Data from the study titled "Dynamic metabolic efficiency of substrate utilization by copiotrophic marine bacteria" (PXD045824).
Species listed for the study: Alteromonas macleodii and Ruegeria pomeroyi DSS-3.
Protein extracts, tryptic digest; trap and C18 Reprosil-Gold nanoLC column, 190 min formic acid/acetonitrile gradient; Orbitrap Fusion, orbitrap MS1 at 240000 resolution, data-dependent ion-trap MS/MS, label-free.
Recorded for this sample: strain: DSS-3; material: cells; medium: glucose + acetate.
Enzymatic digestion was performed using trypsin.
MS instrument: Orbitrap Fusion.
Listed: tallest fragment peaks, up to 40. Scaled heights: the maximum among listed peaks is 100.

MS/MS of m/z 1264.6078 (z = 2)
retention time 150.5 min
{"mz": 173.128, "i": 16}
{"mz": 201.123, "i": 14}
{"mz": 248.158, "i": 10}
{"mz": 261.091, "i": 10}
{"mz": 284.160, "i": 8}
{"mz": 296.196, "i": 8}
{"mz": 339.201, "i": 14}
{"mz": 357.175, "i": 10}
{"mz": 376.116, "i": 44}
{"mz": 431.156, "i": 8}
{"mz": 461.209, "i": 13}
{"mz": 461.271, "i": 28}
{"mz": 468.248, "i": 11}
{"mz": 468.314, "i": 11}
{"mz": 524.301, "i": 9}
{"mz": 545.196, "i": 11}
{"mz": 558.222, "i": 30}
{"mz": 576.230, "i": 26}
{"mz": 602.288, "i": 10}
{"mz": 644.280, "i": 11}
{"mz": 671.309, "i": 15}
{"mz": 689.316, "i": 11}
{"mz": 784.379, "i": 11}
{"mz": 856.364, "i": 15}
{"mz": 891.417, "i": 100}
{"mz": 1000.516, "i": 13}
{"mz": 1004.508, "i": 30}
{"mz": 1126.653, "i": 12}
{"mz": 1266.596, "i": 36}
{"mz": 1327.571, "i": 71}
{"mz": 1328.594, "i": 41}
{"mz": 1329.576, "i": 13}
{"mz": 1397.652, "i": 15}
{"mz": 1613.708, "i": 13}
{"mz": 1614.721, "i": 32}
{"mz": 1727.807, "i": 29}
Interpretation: SIMEDILLDTMFDLPSMDNVTK
Assignment confidence: 95%
Mods: none; Chemical formula: C109H178N24O38S3; Monoisotopic mass: 2527.1896 Da; Precursor error: +4.5 ppm; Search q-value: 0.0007; From protein: ATP-dependent Clp protease ATP-binding subunit ClpX (clpX, Q5LUP9); Observed mass: 2527.201 Da
Annotation:
- y8, 891.417
- internal MED, 376.116
- y11, 1266.596
- y9, 1004.508
- b5-H2O, 558.222
- y4, 461.271
- b5, 576.230
- a2, 173.128
- b6-H2O, 671.309
- y12, 1397.652
- b2, 201.123
- y14, 1613.708
- b4, 461.209
- b7-H2O, 784.379
- b6, 689.316
- y2, 248.158
- internal ME, 261.091
- internal PSMD, 431.156